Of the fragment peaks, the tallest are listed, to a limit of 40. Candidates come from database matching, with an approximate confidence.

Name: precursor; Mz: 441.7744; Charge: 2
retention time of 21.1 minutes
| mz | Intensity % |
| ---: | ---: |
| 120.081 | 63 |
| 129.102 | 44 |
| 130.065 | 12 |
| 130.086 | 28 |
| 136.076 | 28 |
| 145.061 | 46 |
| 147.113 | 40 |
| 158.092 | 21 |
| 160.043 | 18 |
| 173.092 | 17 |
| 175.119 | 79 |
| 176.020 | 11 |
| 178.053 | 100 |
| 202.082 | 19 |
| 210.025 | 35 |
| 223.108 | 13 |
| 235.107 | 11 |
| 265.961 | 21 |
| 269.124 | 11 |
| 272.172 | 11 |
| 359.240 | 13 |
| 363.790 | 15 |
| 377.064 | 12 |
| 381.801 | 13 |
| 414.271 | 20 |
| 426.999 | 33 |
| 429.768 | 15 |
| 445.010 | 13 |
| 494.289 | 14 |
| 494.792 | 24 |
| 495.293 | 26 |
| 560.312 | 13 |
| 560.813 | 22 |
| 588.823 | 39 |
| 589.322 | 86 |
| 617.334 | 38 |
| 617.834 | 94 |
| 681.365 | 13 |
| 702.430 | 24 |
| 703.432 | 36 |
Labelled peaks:
y1 147.113
y4 414.271
y1-18 129.102
y1-17 130.086
Plausible peptides:
* NQLLPAVK [90%]
PTMs: none; Precursor error: +0.9 ppm; Share of listed intensity explained: 11%; Protein match: CCR4-NOT transcription complex subunit 10 (CNOT10, Q9H9A5); Location: 706-713; Species: Homo sapiens; Stretches of unproven order: N1-L4, P5-V7

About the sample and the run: The sample comes from Homo sapiens. Sample conditions: material: oocyte (single cell); time: metaphase II; treatment: in vitro maturation. Digestion enzyme: trypsin. Measured on Q Exactive HF (HCD).